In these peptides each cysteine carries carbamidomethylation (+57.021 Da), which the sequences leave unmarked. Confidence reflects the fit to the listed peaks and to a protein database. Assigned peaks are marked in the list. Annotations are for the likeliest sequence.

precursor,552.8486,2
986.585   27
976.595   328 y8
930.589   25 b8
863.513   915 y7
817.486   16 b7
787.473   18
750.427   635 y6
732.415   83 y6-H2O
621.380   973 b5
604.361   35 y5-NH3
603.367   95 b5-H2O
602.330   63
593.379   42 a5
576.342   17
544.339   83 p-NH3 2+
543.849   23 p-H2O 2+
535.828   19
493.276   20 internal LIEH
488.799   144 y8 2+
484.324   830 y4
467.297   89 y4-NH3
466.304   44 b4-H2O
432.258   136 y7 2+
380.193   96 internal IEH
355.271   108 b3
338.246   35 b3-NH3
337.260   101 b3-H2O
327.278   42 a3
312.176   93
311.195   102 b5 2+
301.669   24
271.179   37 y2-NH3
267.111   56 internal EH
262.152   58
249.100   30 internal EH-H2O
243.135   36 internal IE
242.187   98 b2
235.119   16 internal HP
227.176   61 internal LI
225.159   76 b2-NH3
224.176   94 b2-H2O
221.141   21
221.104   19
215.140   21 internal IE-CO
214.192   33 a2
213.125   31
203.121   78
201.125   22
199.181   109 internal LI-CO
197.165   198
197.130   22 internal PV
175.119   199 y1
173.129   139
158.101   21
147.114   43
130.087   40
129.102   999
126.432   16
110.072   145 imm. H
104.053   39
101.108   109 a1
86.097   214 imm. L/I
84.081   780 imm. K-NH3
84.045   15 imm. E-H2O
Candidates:
1. KLIEHPVIR - almost certain, 99%
Modifications: none
Molecular formula: C51H89N15O12
Precursor error: +1.0 ppm
Matched intensity: 78%
Bond coverage: 6 of 8
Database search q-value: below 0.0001
Taxon: Sordaria macrospora
Precursor neutral mass: 1103.683 Da

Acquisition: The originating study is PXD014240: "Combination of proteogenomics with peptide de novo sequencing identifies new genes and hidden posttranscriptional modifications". The sample was taken from Sordaria macrospora. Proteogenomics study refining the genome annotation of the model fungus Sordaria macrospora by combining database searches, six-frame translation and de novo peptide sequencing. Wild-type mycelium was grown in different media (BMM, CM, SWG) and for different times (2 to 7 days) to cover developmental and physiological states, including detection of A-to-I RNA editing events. Sample details: strain: R19027 (wild type); genotype: wild type; genome: PRJNA391581; material: mycelium; time: 7 days; medium: BMM liquid medium; method: trypsin digestion, pH 8. Proteolysis: trypsin.